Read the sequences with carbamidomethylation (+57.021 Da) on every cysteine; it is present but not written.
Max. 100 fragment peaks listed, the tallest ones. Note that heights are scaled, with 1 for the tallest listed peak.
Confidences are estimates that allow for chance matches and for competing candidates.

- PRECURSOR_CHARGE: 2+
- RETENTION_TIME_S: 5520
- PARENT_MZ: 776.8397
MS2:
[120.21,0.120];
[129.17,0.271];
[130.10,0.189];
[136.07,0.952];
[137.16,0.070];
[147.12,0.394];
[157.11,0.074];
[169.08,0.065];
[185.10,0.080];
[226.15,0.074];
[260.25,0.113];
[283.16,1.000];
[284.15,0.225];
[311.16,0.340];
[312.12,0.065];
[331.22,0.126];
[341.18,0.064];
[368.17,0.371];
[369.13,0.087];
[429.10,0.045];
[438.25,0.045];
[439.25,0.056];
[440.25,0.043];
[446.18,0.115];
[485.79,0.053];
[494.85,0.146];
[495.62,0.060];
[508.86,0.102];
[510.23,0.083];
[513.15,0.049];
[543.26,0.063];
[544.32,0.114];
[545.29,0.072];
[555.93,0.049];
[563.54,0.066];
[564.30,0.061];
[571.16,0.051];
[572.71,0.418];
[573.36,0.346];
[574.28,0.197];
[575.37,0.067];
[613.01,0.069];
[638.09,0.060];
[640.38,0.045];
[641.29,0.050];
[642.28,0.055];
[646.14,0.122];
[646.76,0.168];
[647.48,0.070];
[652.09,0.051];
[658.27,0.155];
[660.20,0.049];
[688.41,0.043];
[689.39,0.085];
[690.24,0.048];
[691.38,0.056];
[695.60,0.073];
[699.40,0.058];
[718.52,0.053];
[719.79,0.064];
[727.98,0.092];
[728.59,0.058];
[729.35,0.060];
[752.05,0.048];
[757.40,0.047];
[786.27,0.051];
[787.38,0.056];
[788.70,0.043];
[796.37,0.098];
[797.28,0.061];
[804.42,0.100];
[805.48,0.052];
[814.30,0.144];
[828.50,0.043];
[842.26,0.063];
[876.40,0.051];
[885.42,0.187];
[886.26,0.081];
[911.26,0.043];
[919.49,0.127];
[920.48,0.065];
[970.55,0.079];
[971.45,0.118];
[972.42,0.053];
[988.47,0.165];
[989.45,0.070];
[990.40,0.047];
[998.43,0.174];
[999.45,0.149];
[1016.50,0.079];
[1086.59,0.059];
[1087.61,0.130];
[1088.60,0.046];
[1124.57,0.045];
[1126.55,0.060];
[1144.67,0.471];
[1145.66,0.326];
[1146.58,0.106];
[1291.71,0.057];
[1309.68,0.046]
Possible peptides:
1. YFGVS[+79.9663]DDDKDAIK | 99%
Molecular formula: C65H98N15O27P; Monoisotopic mass: 1551.6494 Da; Precursor error: +9.9 ppm; Matched intensity: 45%; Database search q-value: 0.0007; From protein: Protein AIR2 (AIR2, Q12476); Protein's organism: Saccharomyces cerevisiae; Precursor neutral mass: 1551.665 Da
Ion assignments: 147.12: y1, 260.25: y2, 331.22: y3, 446.18: y4, 689.39: y6, 804.42: y7, 919.49: y8, 1086.59: y9, 311.16: b2, 368.17: b3, 129.17: y1-H2O, 787.38: y7-NH3, 988.47: y9-H3PO4, 494.85: y9-H3PO4++, 1087.61: y10-H3PO4, 1144.67: y11-H3PO4, 572.71: y11-H3PO4++, 1291.71: y12-H3PO4, 1124.57: b10-H3PO4, 283.16: a2, 439.25: a4, 727.98: precursor-H3PO4++, 120.21: F immonium, 369.13: b3 isotope, 690.24: y6 isotope, 805.48: y7 isotope, 920.48: y8 isotope, 989.45: y9-H3PO4 isotope, 1088.60: y10-H3PO4 isotope, 1145.66: y11-H3PO4 isotope

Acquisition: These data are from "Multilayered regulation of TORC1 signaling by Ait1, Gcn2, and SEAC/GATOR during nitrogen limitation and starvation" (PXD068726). The specimen is from Saccharomyces cerevisiae. Peptides were produced with trypsin as the protease. Acquisition was done on Orbitrap Fusion Lumos. The fragment scans are low resolution (about ±0.5 m/z).